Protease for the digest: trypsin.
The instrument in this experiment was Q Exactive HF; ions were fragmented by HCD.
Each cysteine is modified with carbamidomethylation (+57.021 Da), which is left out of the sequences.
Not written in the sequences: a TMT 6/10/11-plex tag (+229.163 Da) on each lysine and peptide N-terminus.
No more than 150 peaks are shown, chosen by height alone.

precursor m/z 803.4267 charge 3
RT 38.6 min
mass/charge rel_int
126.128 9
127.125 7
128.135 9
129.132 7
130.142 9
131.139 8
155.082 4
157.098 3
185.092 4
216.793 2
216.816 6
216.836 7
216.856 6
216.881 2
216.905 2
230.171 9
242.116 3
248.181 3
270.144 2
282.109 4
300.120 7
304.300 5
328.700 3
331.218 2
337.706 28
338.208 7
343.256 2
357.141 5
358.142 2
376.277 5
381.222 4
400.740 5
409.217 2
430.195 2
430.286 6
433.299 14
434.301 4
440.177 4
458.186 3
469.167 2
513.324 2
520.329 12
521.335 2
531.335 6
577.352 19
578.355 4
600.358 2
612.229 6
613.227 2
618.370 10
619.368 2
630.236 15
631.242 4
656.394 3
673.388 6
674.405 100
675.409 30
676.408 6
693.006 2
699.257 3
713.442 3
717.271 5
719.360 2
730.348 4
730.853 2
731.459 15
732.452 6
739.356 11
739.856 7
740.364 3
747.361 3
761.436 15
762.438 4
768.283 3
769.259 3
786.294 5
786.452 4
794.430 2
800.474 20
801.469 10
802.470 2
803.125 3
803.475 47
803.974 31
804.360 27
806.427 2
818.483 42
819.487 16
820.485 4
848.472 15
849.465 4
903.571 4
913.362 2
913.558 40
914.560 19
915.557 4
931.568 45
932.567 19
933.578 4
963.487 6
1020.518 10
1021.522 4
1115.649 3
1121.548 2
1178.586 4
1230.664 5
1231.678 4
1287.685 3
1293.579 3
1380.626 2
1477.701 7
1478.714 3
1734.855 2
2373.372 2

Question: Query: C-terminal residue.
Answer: Residue: lysine (K).

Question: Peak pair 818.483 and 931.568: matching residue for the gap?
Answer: The gap is 113.085, which matches leucine or isoleucine (L/I), residue mass 113.084.

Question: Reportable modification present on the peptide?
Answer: The answer is no.

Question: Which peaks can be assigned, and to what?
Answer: {"126.128": "reporter ion", "127.125": "reporter ion", "128.135": "reporter ion", "129.132": "reporter ion", "130.142": "reporter ion", "131.139": "reporter ion", "155.082": "int PG", "157.098": "int PS-CO", "185.092": "int PS", "230.171": "cleaved tag", "242.116": "int SPG", "282.109": "int PSD-H2O", "300.120": "int PSD", "328.700": "y(5)-H2O²⁺", "331.218": "b(1)", "337.706": "y(5)²⁺", "338.208": "y(5)²⁺ isotope", "357.141": "int PSDG", "358.142": "int PSDG isotope", "376.277": "y(1)", "381.222": "y(6)²⁺", "430.286": "b(2)", "433.299": "y(2)", "434.301": "y(2) isotope", "458.186": "int PSDGT", "513.324": "b(3)-H2O", "520.329": "y(3)", "521.335": "y(3) isotope", "531.335": "b(3)", "577.352": "y(4)", "578.355": "y(4) isotope", "600.358": "b(4)-H2O", "618.370": "b(4)", "619.368": "b(4) isotope", "656.394": "y(5)-H2O", "674.405": "y(5)", "675.409": "y(5) isotope", "676.408": "y(5) 2nd isotope", "713.442": "b(5)-H2O", "730.348": "y(14)-H2O²⁺", "730.853": "y(14)-H2O²⁺ isotope", "731.459": "b(5)", "739.356": "y(14)²⁺", "739.856": "y(14)²⁺ isotope", "740.364": "y(14)²⁺ 2nd isotope", "761.436": "y(6)", "762.438": "y(6) isotope", "800.474": "b(6)-H2O", "818.483": "b(6)", "819.487": "b(6) isotope", "820.485": "b(6) 2nd isotope", "848.472": "y(7)", "903.571": "a(7)", "913.558": "b(7)-H2O", "914.560": "b(7)-H2O isotope", "915.557": "b(7)-H2O 2nd isotope", "931.568": "b(7)", "932.567": "b(7) isotope", "933.578": "b(7) 2nd isotope", "963.487": "y(8)", "1020.518": "y(9)", "1021.522": "y(9) isotope", "1115.649": "b(9)", "1178.586": "y(11)", "1477.701": "y(14)", "1478.714": "y(14) isotope", "1734.855": "b(16)"}

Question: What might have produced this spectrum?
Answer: {"TVTSLSLPSDGTGDSSPGSGK": "99%"}

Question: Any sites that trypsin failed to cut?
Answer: No, none.